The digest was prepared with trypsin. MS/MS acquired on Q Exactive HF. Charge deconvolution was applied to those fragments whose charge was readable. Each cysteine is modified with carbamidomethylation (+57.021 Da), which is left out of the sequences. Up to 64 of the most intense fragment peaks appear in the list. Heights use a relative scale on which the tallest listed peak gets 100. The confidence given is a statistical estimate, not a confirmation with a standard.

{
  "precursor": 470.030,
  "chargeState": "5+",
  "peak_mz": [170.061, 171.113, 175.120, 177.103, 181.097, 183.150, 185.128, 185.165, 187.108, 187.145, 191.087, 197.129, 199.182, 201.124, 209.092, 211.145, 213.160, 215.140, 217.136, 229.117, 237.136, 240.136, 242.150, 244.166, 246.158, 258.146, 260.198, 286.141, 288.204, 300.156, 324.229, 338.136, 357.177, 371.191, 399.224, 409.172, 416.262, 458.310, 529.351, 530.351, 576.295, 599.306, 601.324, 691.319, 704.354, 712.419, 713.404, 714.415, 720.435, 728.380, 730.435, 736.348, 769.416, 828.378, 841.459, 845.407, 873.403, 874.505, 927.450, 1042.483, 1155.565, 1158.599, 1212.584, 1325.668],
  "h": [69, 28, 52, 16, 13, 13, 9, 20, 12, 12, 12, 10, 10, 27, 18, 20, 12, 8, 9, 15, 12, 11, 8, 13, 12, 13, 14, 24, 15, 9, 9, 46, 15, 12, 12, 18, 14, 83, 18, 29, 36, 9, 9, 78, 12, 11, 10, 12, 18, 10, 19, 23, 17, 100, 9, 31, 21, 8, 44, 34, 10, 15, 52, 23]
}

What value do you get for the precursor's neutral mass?
The calculation (m/z − 1.00728) × 5 returns 2345.114 Da.

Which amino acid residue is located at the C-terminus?
It is arginine (R).

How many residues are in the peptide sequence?
The peptide is 21 residues long.

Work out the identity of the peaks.
y(1) +R 175.120
y(2) +A 246.158
y(4) +AV 416.262
y(5) +C 576.295
y(6) +D 691.319
y(7) +H 828.378
y(8) +V 927.450
y(9) +D 1042.483
y(10) +L 1155.565
y(11) +G 1212.584
y(12) +L 1325.668
internal AVA 242.150
internal GLD 286.141
internal LGLD 399.224

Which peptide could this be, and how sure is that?
WTLHGTGHMLGLDVHDCAVAR, 99%

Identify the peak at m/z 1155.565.
m/z 1155.565 is labelled y(10), which refers to the last 10 residues (LDVHDCAVAR), charge 1+.

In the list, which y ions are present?
y1, y2, y4, y5, y6, y7, y8, y9, y10, y11 and y12.

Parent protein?
Xaa-Pro aminopeptidase (pepPI, A0ABY3Z1R9), residues 392 to 412.